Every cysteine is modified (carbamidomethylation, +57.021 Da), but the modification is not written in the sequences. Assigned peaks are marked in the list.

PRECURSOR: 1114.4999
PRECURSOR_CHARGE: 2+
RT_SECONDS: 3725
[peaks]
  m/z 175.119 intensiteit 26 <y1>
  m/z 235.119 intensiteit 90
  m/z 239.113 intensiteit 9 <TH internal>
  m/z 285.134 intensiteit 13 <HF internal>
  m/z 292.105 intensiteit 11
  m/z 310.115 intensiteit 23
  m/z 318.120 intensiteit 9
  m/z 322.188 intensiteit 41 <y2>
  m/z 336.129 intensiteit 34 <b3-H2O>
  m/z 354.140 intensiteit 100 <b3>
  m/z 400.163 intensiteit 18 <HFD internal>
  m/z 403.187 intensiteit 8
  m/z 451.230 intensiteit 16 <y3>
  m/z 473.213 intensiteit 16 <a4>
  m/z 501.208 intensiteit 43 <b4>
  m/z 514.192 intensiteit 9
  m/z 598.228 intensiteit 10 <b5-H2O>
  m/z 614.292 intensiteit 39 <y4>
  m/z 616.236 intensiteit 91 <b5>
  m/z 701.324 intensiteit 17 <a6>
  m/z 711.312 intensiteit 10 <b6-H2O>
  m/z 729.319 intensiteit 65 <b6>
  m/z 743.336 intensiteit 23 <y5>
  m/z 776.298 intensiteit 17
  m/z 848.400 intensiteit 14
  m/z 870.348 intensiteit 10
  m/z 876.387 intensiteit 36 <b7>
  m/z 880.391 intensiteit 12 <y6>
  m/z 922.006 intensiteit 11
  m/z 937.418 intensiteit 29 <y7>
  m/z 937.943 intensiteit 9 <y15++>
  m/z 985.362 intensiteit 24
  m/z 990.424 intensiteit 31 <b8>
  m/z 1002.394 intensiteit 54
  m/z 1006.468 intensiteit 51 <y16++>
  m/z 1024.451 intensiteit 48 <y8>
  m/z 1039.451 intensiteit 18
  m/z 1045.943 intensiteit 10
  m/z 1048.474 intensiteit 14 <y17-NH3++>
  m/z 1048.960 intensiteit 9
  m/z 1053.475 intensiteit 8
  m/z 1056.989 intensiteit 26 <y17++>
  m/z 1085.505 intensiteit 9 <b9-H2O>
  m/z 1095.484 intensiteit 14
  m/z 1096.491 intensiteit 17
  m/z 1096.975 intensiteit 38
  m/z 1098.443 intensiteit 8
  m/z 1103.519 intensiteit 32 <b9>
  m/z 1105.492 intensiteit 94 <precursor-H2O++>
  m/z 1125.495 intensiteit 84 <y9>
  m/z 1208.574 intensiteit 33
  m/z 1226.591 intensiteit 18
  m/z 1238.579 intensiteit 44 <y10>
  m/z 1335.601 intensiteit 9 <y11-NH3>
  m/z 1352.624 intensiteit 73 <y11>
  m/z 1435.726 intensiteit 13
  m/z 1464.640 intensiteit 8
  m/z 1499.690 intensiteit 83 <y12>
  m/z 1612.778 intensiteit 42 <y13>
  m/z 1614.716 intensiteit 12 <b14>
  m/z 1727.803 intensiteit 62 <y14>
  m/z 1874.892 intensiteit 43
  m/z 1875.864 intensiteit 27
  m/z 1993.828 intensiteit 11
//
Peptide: DTHFDLFNLTSGHEYEFR (prob. 0.90)
Mods: none
Theoretical neutral mass: 2226.9970 Da
Precursor error: -5.3 ppm
Share of listed intensity explained: 71%
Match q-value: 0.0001
From protein: non-specific serine/threonine protein kinase (PSYICH_LOCUS4557, A0A9P0CR31)
Location: 7065-7082
Taxon: Psylliodes chrysocephalus
Measured neutral mass: 2226.985 Da
Residues the ladder does not order: none

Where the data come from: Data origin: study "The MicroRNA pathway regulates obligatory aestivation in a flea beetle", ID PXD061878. Organism of origin: Psylliodes chrysocephalus. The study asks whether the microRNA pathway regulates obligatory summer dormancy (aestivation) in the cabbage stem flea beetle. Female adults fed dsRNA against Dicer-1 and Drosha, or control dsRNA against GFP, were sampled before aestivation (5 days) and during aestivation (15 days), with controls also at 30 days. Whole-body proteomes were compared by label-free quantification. Conditions of this sample: material: whole body, adult females (pool of 4). Proteins were subjected to digestion with trypsin. Mass spectrometer: Q Exactive. Fragmentation method: HCD.